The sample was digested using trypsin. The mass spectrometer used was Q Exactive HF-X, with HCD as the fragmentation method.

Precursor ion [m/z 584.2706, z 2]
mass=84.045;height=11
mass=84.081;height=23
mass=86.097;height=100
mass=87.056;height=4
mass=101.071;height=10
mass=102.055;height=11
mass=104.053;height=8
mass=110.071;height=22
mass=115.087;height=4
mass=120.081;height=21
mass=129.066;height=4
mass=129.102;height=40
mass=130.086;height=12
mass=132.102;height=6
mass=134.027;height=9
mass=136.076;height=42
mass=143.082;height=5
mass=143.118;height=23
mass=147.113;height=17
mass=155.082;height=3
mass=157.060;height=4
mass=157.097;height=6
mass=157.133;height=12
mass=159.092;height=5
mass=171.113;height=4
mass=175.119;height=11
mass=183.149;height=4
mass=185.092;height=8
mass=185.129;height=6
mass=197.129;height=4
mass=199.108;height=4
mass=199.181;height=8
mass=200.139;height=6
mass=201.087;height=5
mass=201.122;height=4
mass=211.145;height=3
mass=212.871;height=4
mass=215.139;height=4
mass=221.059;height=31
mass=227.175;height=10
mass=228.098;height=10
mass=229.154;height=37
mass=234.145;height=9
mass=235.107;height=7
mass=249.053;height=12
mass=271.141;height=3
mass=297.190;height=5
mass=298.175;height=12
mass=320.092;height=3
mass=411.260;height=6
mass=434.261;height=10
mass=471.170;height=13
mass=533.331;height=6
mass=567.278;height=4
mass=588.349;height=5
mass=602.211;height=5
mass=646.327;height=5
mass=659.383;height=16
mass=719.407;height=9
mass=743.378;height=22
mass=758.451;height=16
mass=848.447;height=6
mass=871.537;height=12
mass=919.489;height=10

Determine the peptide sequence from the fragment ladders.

The 2+ precursor ion, m/z 584.2706, has neutral mass 1166.527 Da.

Reading the y ions from the C-terminus, with water plus a proton (19.018) as the start:
y1 147.113: +128.095 = K
y2 234.145: +87.032 = S
y4 434.261: +200.116 = a gap, perhaps L/I + S, or T + V
y5 533.331: +99.070 = V
y6 719.407: +186.076 = W
y7 848.447: +129.040 = E
y8 919.489: +71.042 = A
Step from the final y ion to the whole peptide (MH+): 248.04 = a gap, perhaps C(+58.01) + S

Start at 1.007 (a proton) and follow the b series from the N-terminus:
b2 249.053: +248.046 = a gap, perhaps C(+58.01) + S
b3 320.092: +71.039 = A

From these steps alone: [248.046]AEWV[200.116]SK.

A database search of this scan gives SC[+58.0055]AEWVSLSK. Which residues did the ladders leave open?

248.046 Da is SC[+58.0055], whose residues add up to 248.047.
200.116 Da is SL, whose residues add up to 200.116.
Whole peptide: calculated 1166.528 Da, measured 1166.527.

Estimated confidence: 0.99
Fragment ions: 147.11 is y1+ | 234.15 is y2+ | 434.26 is y4+ | 533.33 is y5+ | 719.41 is y6+ | 848.45 is y7+ | 919.49 is y8+ | 249.05 is b2+ | 320.09 is b3+ | 129.10 is y1-H2O+ | 130.09 is y1-NH3+ | 221.06 is a2+ | 84.05 is imm. E-H2O | 84.08 is imm. K-NH3 | 86.10 is imm. L/I | 102.06 is imm. E | 159.09 is imm. W
Likely also present: SPILVATAVAAR (2+, m/z 584.86): 175.12 is y1+ | 185.09 is b2+ | 298.18 is b3+ | 411.26 is b4+ | 588.35 is y6+ | 659.38 is y7+ | 758.45 is y8+ | 871.54 is y9+